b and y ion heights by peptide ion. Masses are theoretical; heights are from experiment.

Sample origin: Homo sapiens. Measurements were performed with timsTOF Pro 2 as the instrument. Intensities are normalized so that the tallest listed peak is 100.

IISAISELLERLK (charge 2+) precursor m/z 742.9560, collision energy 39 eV
```
227.175, 72 <b2>
260.197, 46 <y2>
314.207, 32 <b3>
385.245, 69 <b4>
416.298, 45 <y3>
498.329, 48 <b5>
545.341, 87 <y4>
658.425, 86 <y5>
714.403, 35 <b7>
771.509, 37 <y6>
827.487, 43 <b8>
900.551, 40 <y7>
940.571, 54 <b9>
987.583, 100 <y8>
1069.614, 7 <b10>
1100.667, 47 <y9>
1171.704, 61 <y10>
1258.737, 40 <y11>
1338.799, 48 <b12>
```

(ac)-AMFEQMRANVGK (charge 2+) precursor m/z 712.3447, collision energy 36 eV
```
245.095, 75 <b2>
303.203, 41 <y3>
392.164, 88 <b3>
417.246, 100 <y4>
488.283, 35 <y5>
521.206, 40 <b4>
644.384, 16 <y6>
775.424, 35 <y7>
780.305, 45 <b6>
903.483, 52 <y8>
936.407, 39 <b7>
1007.444, 44 <b8>
1032.526, 47 <y9>
1121.487, 26 <b9>
1179.594, 55 <y10>
1220.555, 33 <b10>
1277.577, 21 <b11>
1310.634, 33 <y11>
```

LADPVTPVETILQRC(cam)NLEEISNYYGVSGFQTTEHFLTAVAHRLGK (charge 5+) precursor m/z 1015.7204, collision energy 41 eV
```
300.155, 38 <b3>
397.208, 53 <b4>
496.277, 96 <b5>
597.324, 62 <b6>
675.394, 97 <y12++>
681.415, 48 <y6>
790.439, 56 <y14++>
793.445, 72 <b8>
840.963, 66 <y15++>
904.472, 47 <b16++>
904.992, 44 <y16++>
922.488, 50 <b9>
961.014, 73 <b17++>
978.526, 56 <y17++>
1007.037, 100 <y18++>
1050.553, 77 <y19++>
1090.057, 42 <b19++>
1100.087, 75 <y20++>
1128.598, 55 <y21++>
1146.599, 46 <b20++>
1190.115, 63 <b21++>
1210.130, 65 <y22++>
1247.136, 84 <b22++>
1249.704, 33 <b12>
1291.661, 14 <y23++>
1328.668, 53 <b23++>
1392.199, 94 <y25++>
```

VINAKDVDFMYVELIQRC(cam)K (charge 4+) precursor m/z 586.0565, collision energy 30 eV
```
296.155, 5 <y4++>
327.203, 15 <b3>
352.697, 97 <y5++>
463.245, 100 <y3>
473.761, 80 <y7++>
523.295, 79 <y8++>
591.303, 32 <y4>
604.826, 53 <y9++>
641.362, 38 <b6>
670.347, 65 <y10++>
704.387, 97 <y5>
740.430, 53 <b7>
743.881, 11 <y11++>
801.394, 75 <y12++>
817.471, 76 <y6>
819.416, 39 <b14++>
855.457, 80 <b8>
908.442, 50 <y14++>
946.514, 46 <y7>
972.490, 54 <y15++>
1002.525, 14 <b9>
1008.008, 61 <y16++>
1045.582, 46 <y8>
```

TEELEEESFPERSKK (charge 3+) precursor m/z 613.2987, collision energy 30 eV
```
231.098, 27 <b2>
360.140, 54 <b3>
446.256, 47 <y7++>
473.224, 71 <b4>
489.772, 21 <y8++>
554.293, 27 <y9++>
618.815, 50 <y10++>
683.336, 100 <y11++>
731.309, 27 <b6>
739.878, 59 <y12++>
744.436, 62 <y6>
804.399, 67 <y13++>
868.921, 27 <y14++>
891.505, 30 <y7>
947.384, 28 <b8>
978.537, 29 <y8>
```